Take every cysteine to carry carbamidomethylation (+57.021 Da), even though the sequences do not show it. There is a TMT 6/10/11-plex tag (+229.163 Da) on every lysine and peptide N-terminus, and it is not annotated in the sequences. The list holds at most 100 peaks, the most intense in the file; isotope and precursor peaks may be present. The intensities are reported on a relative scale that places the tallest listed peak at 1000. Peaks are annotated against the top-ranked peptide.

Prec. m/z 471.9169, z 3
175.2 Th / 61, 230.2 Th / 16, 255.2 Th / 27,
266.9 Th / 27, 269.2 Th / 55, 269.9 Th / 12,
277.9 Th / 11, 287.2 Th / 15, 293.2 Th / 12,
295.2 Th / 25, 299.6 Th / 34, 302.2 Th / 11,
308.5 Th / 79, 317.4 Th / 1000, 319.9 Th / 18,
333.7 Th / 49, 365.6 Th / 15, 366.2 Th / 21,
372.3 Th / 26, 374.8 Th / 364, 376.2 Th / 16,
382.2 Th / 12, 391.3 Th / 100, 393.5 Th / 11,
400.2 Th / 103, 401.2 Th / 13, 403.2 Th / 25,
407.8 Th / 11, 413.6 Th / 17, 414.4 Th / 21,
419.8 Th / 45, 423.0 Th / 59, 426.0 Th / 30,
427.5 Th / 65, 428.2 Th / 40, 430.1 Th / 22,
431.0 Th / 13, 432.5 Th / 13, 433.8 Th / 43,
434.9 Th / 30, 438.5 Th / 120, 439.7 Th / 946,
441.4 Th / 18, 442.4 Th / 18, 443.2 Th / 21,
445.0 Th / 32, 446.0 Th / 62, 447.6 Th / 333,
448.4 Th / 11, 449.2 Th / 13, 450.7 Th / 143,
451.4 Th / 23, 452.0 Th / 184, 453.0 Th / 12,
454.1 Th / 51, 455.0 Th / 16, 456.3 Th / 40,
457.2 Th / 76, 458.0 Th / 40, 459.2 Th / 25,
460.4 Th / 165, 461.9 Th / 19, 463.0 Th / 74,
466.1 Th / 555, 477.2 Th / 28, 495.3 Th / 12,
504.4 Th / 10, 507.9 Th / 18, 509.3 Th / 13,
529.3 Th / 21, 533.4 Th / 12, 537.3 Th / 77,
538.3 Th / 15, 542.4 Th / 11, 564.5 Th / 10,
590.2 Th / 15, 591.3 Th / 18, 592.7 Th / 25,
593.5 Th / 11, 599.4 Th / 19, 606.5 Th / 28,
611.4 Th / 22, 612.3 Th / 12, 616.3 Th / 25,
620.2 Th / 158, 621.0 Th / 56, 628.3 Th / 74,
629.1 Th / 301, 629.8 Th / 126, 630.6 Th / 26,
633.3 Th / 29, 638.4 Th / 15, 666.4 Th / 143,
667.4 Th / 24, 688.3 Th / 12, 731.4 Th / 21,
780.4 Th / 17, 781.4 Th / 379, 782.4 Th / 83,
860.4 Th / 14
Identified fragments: 317.4 -> y5^2; 439.7 -> y7^2; 466.1 -> precursor-H2O^3; 781.4 -> b5; 374.8 -> y6^2; 620.2 -> b9^2; 666.4 -> b4; 400.2 -> b2; 391.3 -> b5^2; 782.4 -> b5 13C; 537.3 -> b3; 175.2 -> y1; 428.2 -> y3-NH3; 633.3 -> y5; 372.3 -> a2; 667.4 -> b4 13C; 529.3 -> y4-NH3; 538.3 -> b3 13C; 401.2 -> b2 13C
Candidate sequences:
  GIHEDSTNRR | 99%
Molecular formula: C54[13C]4H97N20[15N]O20 | Theoretical neutral mass: 1412.7323 Da | Precursor error: -2.4 ppm | Backbone bonds with an ion: 5 of 9 | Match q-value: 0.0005 | Precursor neutral mass: 1412.729 Da | Cleavage: one end was not made by the enzyme | Order not fixed by the main ion series: G1-I2, S6-R9

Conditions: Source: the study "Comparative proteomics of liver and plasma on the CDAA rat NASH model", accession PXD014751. Sample species: Rattus norvegicus. Conditions of this sample: strain: Han Wistar (RjHan:WI); time: 12 weeks on diet; diet: CDAA and CSAA animals mixed in one TMT plex. The peptides come from proteins digested with trypsin. The measurements used Orbitrap Fusion Lumos as the mass spectrometer and CID for fragmentation. Fragments were measured at unit resolution, so match them within 0.5 m/z.